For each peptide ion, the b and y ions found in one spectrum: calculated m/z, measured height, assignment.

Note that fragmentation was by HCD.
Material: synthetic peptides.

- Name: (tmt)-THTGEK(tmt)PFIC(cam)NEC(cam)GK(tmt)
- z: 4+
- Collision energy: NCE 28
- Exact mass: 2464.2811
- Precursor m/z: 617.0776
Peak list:
{234.642, 2} b2++
{285.166, 5} b3++
{297.168, 14} y3++
{313.677, 2} b4++
{331.218, 3} b1
{361.689, 2} y4++
{371.554, 21} b6+++
{376.276, 16} y1
{378.198, 7} b5++
{403.905, 9} b7+++
{418.710, 2} y5++
{433.297, 100} y2
{452.927, 45} b8+++
{468.277, 9} b2
{490.622, 34} b9+++
{498.726, 5} y6++
{543.966, 22} b10+++
{556.827, 81} b6++
{581.980, 24} b11+++
{593.328, 81} y3
{605.353, 3} b7++
{624.994, 48} b12+++
{677.328, 5} y9++
{678.338, 5} b13+++
{678.887, 28} b8++
{722.370, 16} y4
{735.429, 43} b9++
{755.389, 3} b5
{815.445, 12} b10++
{836.413, 10} y5
{872.466, 14} b11++
{936.988, 12} b12++
{996.444, 3} y6

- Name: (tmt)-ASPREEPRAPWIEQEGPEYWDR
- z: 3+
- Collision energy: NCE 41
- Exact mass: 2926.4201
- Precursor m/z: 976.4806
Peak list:
{175.119, 100} y1
{290.146, 8} y2
{301.207, 22} b1
{321.200, 4} b4++
{385.722, 2} b5++
{388.239, 25} b2
{450.243, 16} b6++
{476.225, 8} y3
{576.820, 14} b8++
{639.289, 28} y4
{641.393, 5} b4
{770.436, 7} b5
{810.446, 3} b12++
{865.384, 7} y6
{874.968, 11} b13++
{899.478, 23} b6
{922.405, 29} y7
{1003.518, 7} b15++
{1014.982, 30} y16++
{1032.029, 3} b16++
{1051.448, 5} y8
{1145.077, 6} b18++
{1377.161, 3} b21++

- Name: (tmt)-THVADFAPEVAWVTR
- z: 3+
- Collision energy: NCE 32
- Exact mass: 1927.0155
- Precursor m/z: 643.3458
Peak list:
{175.119, 3} y1
{234.642, 4} b2++
{276.167, 2} y2
{284.176, 11} b3++
{319.695, 11} b4++
{331.218, 1} b1
{375.235, 5} y3
{377.208, 100} b5++
{450.742, 36} b6++
{468.277, 22} b2
{479.261, 34} y8++
{486.261, 23} b7++
{514.780, 2} y9++
{534.787, 1} b8++
{561.314, 11} y4
{567.345, 9} b3
{599.309, 4} b9++
{632.352, 20} y5
{638.382, 5} b4
{731.420, 22} y6
{753.409, 21} b5
{860.462, 13} y7
{900.478, 13} b6
{957.515, 77} y8
{971.515, 24} b7
{1028.552, 7} y9
{1175.621, 3} y10
{1290.648, 3} y11
{1361.685, 2} y12

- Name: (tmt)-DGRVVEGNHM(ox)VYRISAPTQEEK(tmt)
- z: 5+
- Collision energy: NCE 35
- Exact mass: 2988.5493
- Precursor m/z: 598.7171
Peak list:
{279.664, 9} b3++
{329.198, 2} b4++
{345.197, 29} b1
{376.276, 100} y1
{378.732, 3} b5++
{398.546, 14} b9+++
{402.219, 3} b2
{443.253, 13} b6++
{447.557, 9} b10+++
{471.764, 7} b7++
{480.580, 2} b11+++
{505.318, 70} y2
{528.785, 68} b8++
{558.320, 3} b3
{586.968, 9} b13+++
{597.315, 24} b9++
{616.340, 14} y9++
{634.361, 63} y3
{645.338, 3} y14+++
{653.674, 20} b15+++
{677.353, 16} b16+++
{694.391, 3} y10++
{743.386, 4} b18+++
{762.419, 12} y4
{863.467, 3} y5
{882.460, 3} y21+++
{1056.564, 4} b8

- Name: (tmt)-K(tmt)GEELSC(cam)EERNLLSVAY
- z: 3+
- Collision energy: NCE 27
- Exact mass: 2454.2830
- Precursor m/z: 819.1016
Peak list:
{182.081, 59} y1
{253.118, 100} y2
{352.187, 6} y3
{387.250, 18} b3++
{439.219, 12} y4
{451.771, 24} b4++
{508.313, 24} b5++
{551.829, 12} b6++
{631.844, 6} b7++
{696.366, 65} b8++
{760.887, 12} b9++
{838.938, 6} b10++
{895.959, 6} b11++
{952.501, 29} b12++
{1009.043, 71} b13++
{1052.559, 88} b14++
{1064.573, 12} y9
{1102.093, 82} b15++
{1137.612, 41} b16++

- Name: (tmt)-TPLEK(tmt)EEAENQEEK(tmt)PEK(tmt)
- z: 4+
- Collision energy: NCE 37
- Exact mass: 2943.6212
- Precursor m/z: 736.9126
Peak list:
{301.689, 2} y3++
{331.218, 68} b1
{376.276, 29} y1
{480.318, 34} y4++
{505.318, 5} y2
{514.331, 6} b5++
{541.355, 7} b3
{544.839, 25} y5++
{578.853, 15} b6++
{602.371, 100} y3
{609.361, 7} y6++
{643.374, 31} b7++
{670.397, 14} b4
{673.390, 7} y7++
{678.892, 10} b8++
{730.411, 19} y8++
{743.414, 21} b9++
{759.084, 17} y13+++
{781.760, 32} b14+++
{794.933, 8} y9++
{800.435, 14} b10++
{802.099, 8} y14+++
{830.451, 20} y10++
{839.793, 4} y15+++
{857.125, 6} b16+++
{864.464, 11} b11++
{872.144, 91} y16+++
{894.973, 10} y11++
{928.986, 19} b12++
{959.494, 5} y12++
{993.507, 16} b13++
{1088.672, 5} y5
{1217.714, 5} y6
{1220.662, 7} b15++
{1307.713, 10} y16++

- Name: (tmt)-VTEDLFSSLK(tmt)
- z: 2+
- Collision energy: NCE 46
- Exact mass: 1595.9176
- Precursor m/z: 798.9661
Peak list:
{329.239, 43} b1
{376.276, 34} y1
{430.286, 17} b2
{489.360, 11} y2
{559.329, 13} b3
{576.392, 9} y3
{663.424, 10} y4
{674.356, 100} b4
{787.440, 19} b5
{810.492, 6} y5
{923.576, 3} y6
{934.508, 7} b6
{1021.540, 3} b7
{1038.603, 1} y7
{1108.572, 1} b8
{1268.694, 1} y9

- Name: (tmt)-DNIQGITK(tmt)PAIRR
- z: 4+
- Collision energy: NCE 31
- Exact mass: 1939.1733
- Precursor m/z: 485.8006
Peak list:
{175.119, 18} y1
{306.701, 15} y5++
{323.889, 1} y6+++
{345.197, 5} b1
{357.571, 6} y7+++
{395.266, 5} y8+++
{414.273, 9} y9+++
{456.959, 15} y10+++
{459.240, 84} b2
{494.654, 5} y11+++
{515.341, 2} y4
{532.668, 5} y12+++
{535.853, 51} y7++
{572.324, 46} b3
{589.361, 16} b12+++
{592.395, 11} y8++
{612.394, 43} y5
{620.906, 100} y9++
{664.901, 7} b8++
{684.935, 20} y10++
{700.383, 8} b4
{757.404, 18} b5
{870.488, 1} b6

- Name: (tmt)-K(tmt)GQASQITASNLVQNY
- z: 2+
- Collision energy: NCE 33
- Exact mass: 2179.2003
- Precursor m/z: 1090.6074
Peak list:
{182.081, 7} y1
{296.124, 7} y2
{424.183, 10} y3
{523.251, 2} y4
{587.428, 9} b1
{636.887, 25} b8++
{644.450, 2} b2
{672.406, 29} b9++
{715.922, 32} b10++
{772.943, 100} b11++
{829.486, 92} b12++
{843.545, 8} b4
{879.020, 40} b13++
{930.577, 5} b5
{943.049, 18} b14++
{1000.070, 8} b15++
{1058.636, 14} b6
{1171.720, 16} b7
{1272.768, 9} b8
{1343.805, 9} b9
{1430.837, 5} b10
{1544.880, 6} b11
{1657.964, 5} b12
{1757.032, 3} b13

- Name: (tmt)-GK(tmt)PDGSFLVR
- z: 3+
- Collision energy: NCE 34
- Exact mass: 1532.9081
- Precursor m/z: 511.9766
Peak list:
{175.119, 24} y1
{287.192, 1} b1
{322.728, 9} b2++
{428.768, 100} b4++
{457.279, 1} b5++
{500.795, 8} b6++
{574.329, 21} b7++
{624.369, 1} y9++
{630.871, 24} b8++
{678.393, 39} y6
{680.405, 12} b9++
{793.420, 2} y7
{890.473, 5} y8